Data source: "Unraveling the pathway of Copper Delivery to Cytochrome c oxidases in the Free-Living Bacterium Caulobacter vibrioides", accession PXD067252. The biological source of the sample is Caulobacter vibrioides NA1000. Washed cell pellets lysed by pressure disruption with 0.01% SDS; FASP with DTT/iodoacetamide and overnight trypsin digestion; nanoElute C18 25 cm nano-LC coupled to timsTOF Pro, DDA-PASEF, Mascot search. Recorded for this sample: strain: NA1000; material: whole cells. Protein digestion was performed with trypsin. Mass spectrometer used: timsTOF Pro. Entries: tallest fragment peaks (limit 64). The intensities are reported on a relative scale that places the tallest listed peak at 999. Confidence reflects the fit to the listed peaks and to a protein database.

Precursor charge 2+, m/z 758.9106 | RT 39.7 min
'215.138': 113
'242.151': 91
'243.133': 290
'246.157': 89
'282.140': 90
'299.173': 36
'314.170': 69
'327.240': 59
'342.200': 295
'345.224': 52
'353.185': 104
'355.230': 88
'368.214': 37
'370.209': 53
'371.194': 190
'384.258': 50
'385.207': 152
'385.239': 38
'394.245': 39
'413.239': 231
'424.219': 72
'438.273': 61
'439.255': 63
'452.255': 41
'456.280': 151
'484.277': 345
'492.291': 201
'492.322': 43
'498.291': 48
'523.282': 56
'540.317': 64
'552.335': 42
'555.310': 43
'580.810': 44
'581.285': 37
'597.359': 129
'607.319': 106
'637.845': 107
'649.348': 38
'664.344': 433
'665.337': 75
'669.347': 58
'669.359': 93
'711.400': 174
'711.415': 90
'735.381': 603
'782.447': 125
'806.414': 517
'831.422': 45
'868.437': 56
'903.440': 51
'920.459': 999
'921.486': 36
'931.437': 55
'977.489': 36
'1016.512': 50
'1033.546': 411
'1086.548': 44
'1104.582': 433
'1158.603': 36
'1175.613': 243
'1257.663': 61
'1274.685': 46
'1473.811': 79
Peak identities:
- 246.157: y2+ +AR
- 345.224: y3+ +V
- 492.291: y4+ +F
- 607.319: y5+ +D
- 664.344: y6+ +G
- 735.381: y7+ +A
- 806.414: y8+ +A
- 920.459: y9+ +N
- 1033.546: y10+ +L
- 1104.582: y11+ +A
- 1175.613: y12+ +A
- 1274.685: y13+ +V
- 637.845: y13++
- 243.133: b2+ +IE
- 342.200: b3+ +V
- 413.239: b4+ +A
- 484.277: b5+ +A
- 597.359: b6+ +L
- 711.400: b7+ +N
- 782.447: b8+ +A
- 903.440: y9-NH3+
- 1016.512: y10-NH3+
- 1158.603: y12-NH3+
- 1257.663: y13-NH3+
- 215.138: a2+
- 456.280: a5+
- 242.151: internal-VAA
- 299.173: internal-ALN
- 370.209: internal-AALN
- 371.194: internal-EVAA
Candidate sequences:
  IEVAALNAAGDFVAR [high, 99%]
Modifications: none | Theoretical neutral mass: 1515.8045 Da | Mass error: +1.4 ppm | Share of listed intensity explained: 77% | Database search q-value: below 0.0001 | Protein: Glucokinase (CCNA_02549, A0A0H3CAT2) | Protein positions: 13-27 | Species: Caulobacter vibrioides | Observed mass: 1515.807 Da